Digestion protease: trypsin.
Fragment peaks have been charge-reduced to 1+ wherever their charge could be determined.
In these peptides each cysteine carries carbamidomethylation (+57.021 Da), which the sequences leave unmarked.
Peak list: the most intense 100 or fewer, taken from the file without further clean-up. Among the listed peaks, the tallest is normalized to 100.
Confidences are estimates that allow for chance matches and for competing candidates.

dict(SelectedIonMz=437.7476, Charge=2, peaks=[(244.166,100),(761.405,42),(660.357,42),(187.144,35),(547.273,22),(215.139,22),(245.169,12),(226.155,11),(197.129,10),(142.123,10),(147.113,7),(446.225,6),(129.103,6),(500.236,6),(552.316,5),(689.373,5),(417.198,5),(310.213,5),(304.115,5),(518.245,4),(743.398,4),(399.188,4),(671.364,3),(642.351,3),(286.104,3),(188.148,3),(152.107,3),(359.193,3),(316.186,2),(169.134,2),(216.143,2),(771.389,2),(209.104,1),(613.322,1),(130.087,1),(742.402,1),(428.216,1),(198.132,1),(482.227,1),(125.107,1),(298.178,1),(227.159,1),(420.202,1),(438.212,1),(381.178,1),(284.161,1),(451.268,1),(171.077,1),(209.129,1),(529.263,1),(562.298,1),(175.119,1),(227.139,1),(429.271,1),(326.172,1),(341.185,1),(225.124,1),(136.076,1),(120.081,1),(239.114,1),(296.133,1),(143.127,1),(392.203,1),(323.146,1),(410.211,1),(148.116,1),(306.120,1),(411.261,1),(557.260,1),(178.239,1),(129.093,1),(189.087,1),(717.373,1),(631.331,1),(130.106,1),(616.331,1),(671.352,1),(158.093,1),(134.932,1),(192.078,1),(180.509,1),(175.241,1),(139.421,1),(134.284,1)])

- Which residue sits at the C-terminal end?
  It is lysine (K).

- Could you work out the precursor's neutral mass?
  Applying (m/z − 1.00728) × 2 yields 873.481 Da.

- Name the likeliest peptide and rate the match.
  ITLTSDPK (prob. 99%)

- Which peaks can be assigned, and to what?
  244.166  y2
761.405  y7
660.357  y6
187.144  a2
547.273  y5
215.139  b2
245.169  y2 M+1
226.155  y2-18
197.129  b2-18
147.113  y1
446.225  y4
129.103  y1-18
417.198  internal LTSD
310.213  b3-18
304.115  internal TSD
743.398  y7-18
642.351  y6-18
286.104  internal TSD-18
188.148  a2 M+1
359.193  y3
316.186  internal TLT
216.143  b2 M+1
613.322  b6-18
130.087  y1-17
428.216  y4-18
198.132  b2-18 M+1
298.178  internal TLT-18
227.159  y2-18 M+1
171.077  internal TS-18
529.263  y5-18
227.139  y2-17
429.271  b4
341.185  y3-18
148.116  y1 M+1
411.261  b4-18
189.087  internal TS
631.331  b6
130.106  y1-18 M+1